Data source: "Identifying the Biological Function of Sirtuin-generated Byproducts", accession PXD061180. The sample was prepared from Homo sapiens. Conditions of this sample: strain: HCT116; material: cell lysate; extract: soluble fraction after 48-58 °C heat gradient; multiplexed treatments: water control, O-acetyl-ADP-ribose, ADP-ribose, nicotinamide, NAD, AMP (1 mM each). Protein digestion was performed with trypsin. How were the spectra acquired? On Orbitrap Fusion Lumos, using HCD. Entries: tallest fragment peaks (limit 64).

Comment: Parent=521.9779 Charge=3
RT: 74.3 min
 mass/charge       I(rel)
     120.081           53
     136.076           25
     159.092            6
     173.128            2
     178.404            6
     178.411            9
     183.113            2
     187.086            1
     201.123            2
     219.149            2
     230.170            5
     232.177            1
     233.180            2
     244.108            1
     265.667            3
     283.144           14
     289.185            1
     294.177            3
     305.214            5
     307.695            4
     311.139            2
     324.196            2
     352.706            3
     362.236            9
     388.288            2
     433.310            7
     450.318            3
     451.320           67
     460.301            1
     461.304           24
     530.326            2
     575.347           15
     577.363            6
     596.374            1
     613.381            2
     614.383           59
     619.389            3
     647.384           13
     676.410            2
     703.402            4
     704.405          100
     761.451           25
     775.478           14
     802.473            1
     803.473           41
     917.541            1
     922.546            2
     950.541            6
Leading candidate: [TMTpro]-GVWGVFYK[TMTpro] 99%
Modifications: a TMTpro tag on the N-terminus and a TMTpro tag on K8
Formula: C65[13C]14H116N12[15N]4O16
Mass error: +0.8 ppm
Bond coverage: 7 of 7
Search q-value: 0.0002
Taxon: Homo sapiens
Neutral mass: 1562.912 Da
Residues the ladder does not order: none
Assignments: 704.405 is b4+ | 451.320 is y1+ | 614.383 is y2+ | 120.081 is imm F | 803.473 is b5+ | 136.076 is imm Y | 761.451 is y3+ | 461.304 is b2+ | 775.478 is a5+ | 283.144 is internal FY-CO | 647.384 is b3+ | 362.236 is b1+ | 433.310 is a2+ | 950.541 is b6+ | 159.092 is imm W | 305.214 is intact tag | 307.695 is y2++ | 619.389 is a3+ | 676.410 is a4+ | 311.139 is internal FY | 922.546 is a6+ | 917.541 is y5+ | 244.108 is internal WG | 596.374 is y2-H2O+